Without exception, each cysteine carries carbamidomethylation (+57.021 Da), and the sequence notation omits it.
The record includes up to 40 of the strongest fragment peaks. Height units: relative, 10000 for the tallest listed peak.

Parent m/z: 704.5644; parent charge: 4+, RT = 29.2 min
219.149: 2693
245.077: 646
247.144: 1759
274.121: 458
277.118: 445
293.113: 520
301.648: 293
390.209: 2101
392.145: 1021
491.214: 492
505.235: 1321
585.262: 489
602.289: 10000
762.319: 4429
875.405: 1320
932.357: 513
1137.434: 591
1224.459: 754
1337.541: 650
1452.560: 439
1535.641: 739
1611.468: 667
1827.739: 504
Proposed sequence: VFEDLSDEAERDEYELLCPDNTR
How sure: 90%
Formula: C118H179N31O47S
Calculated monoisotopic mass: 2814.2290 Da
Explained intensity: 89%
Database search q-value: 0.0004
Observed mass: 2814.228 Da
Order not fixed by the main ion series: V1-F2, E3-D4, L5-E13, Y14-E15, N21-R23
Marked peaks:
390.209,y3
505.235,y4
602.289,y5
301.648,y5^2
762.319,y6
875.405,y7
247.144,b2
491.214,b4
1535.641,b13
1827.739,b15
585.262,y5-NH3
219.149,a2
245.077,int. ED
274.121,int. LC
277.118,int. FE
293.113,int. EY
392.145,int. FED

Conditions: The sample is from Homo sapiens. Experimental condition: material: neutrophil extracellular trap proteins (nuclease-released); treatment: PMA (phorbol 12-myristate 13-acetate); dose: 50 nM; time: 4 h stimulation; medium: RPMI 1640 with 2% human AB serum. Protein digestion was performed with trypsin. MS/MS acquired on Q Exactive.